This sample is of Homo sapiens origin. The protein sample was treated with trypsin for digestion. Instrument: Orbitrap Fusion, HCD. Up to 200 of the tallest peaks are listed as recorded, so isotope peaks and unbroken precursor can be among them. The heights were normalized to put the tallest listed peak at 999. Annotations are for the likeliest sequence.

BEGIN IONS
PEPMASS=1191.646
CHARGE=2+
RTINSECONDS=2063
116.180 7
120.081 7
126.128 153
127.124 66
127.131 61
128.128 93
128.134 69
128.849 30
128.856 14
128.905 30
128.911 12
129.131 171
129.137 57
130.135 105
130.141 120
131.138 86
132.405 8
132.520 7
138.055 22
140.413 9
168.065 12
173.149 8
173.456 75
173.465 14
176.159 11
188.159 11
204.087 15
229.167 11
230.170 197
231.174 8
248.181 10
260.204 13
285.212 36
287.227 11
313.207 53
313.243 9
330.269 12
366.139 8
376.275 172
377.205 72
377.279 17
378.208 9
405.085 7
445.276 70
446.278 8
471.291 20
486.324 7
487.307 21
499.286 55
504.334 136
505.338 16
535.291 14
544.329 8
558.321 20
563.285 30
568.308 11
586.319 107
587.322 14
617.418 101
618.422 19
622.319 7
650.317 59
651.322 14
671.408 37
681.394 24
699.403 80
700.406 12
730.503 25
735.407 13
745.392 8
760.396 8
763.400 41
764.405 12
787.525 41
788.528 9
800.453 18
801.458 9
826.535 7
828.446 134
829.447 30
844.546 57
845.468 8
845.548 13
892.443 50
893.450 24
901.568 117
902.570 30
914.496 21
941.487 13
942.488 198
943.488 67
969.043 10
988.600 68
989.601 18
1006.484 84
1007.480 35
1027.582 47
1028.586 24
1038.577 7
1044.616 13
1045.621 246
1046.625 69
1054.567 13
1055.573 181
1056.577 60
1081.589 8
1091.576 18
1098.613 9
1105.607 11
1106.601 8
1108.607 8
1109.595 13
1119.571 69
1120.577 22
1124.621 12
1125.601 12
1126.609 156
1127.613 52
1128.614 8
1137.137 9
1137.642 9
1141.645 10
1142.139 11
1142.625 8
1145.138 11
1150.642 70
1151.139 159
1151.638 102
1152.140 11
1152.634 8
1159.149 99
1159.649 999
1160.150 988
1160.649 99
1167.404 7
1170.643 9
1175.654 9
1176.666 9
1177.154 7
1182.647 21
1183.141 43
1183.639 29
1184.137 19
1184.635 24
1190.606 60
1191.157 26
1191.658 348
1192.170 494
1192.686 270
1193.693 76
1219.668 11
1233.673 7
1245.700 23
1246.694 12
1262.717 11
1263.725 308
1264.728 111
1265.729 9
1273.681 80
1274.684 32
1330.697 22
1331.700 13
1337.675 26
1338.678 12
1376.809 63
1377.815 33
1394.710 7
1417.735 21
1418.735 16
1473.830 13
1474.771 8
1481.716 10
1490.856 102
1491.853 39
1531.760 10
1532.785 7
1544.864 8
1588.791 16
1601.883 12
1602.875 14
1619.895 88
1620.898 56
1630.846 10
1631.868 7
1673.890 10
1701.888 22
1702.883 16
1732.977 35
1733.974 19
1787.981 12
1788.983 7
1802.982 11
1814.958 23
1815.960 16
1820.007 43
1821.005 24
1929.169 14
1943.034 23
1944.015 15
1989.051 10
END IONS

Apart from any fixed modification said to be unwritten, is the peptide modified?
Yes, list a TMT 6/10/11-plex tag on the N-terminus, oxidation on M1 and a TMT 6/10/11-plex tag on K18.

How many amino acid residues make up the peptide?
18 residues.

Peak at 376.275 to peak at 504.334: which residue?
Between the peaks lies a gap of 128.059, matching glutamine (Q), for which the residue mass is 128.059.

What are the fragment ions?
376.275 (y1 +K[TMT6plex]), 504.334 (y2 +Q), 617.418 (y3 +L), 730.503 (y4 +L), 787.525 (y5 +G), 844.546 (y6 +G), 901.568 (y7 +G), 988.600 (y8 +S), 1045.621 (y9 +G), 1263.725 (y11 +AF), 1376.809 (y12 +I), 1490.856 (y13 +N), 1619.895 (y14 +E), 1732.977 (y15 +I), 1820.007 (y16 +S), 377.205 (b1 +[TMT6plex]-M[Oxidation]), 563.285 (b2 +W), 650.317 (b3 +S), 763.400 (b4 +I), 892.443 (b5 +E), 1006.484 (b6 +N), 1119.571 (b7 +I), 1337.675 (b9 +AF), 1481.716 (b11 +GS), 486.324 (y2-H2O), 487.307 (y2-NH3), 1175.654 (y10-NH3), 1473.830 (y13-NH3), 1601.883 (y14-H2O), 1602.875 (y14-NH3), 1802.982 (y16-NH3), 1989.051 (y17-NH3), 499.286 (b2-CH4SO), 586.319 (b3-CH4SO), 699.403 (b4-CH4SO), 745.392 (b4-H2O), 828.446 (b5-CH4SO), 942.488 (b6-CH4SO), 1055.573 (b7-CH4SO), 1126.609 (b8-CH4SO), 1273.681 (b9-CH4SO), 1330.697 (b10-CH4SO), 1417.735 (b11-CH4SO), 1588.791 (b14-CH4SO), 1701.888 (b15-CH4SO), 1814.958 (b16-CH4SO), 1943.034 (b17-CH4SO), 535.291 (a2), 622.319 (a3), 735.407 (a4), 1091.576 (a7), 1159.649 (prec-CH4SO^2), 1182.647 (prec-H2O^2), 1183.141 (prec-NH3^2), 120.081 (imm(F)), 230.170 (intact tag), 126.128 (reporter ion), 127.124 (reporter ion), 127.131 (reporter ion), 128.128 (reporter ion), 128.134 (reporter ion), 129.131 (reporter ion), 129.137 (reporter ion), 130.135 (reporter ion), 130.141 (reporter ion), 131.138 (reporter ion), 231.174 (intact tag 13C), 377.279 (y1 13C), 378.208 (b1 13C), 505.338 (y2 13C), 587.322 (b3-CH4SO 13C), 618.422 (y3 13C), 651.322 (b3 13C), 700.406 (b4-CH4SO 13C), 764.405 (b4 13C), 788.528 (y5 13C), 829.447 (b5-CH4SO 13C), 845.548 (y6 13C), 893.450 (b5 13C), 902.570 (y7 13C), 943.488 (b6-CH4SO 13C), 989.601 (y8 13C), 1007.480 (b6 13C), 1046.625 (y9 13C), 1056.577 (b7-CH4SO 13C), 1120.577 (b7 13C), 1127.613 (b8-CH4SO 13C), 1128.614 (b8-CH4SO 13C2), 1160.150 (prec-CH4SO^2 13C), 1160.649 (prec-CH4SO^2 13C2), 1176.666 (y10-NH3 13C), 1183.639 (prec-NH3^2 13C), 1184.137 (prec-NH3^2 13C2), 1184.635 (prec-NH3^2 13C3), 1264.728 (y11 13C), 1265.729 (y11 13C2), 1274.684 (b9-CH4SO 13C), 1331.700 (b10-CH4SO 13C), 1338.678 (b9 13C), 1377.815 (y12 13C), 1418.735 (b11-CH4SO 13C), 1491.853 (y13 13C), 1620.898 (y14 13C), 1702.883 (b15-CH4SO 13C), 1733.974 (y15 13C), 1815.960 (b16-CH4SO 13C), 1821.005 (y16 13C)

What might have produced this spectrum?
[TMT6plex]-M[Oxidation]WSIENIAFGSGGGLLQK[TMT6plex]
Confidence: confident
Other contenders: -

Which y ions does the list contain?
y1, y2, y3, y4, y5, y6, y7, y8, y9, y11, y12, y13, y14, y15 and y16.

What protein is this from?
Nicotinamide phosphoribosyltransferase (NAMPT, P43490), residues 372 to 389.

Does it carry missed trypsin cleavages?
Zero missed sites.

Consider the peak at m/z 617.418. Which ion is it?
m/z 617.418 is y3: the last 3 residues (LQK), charge 1+.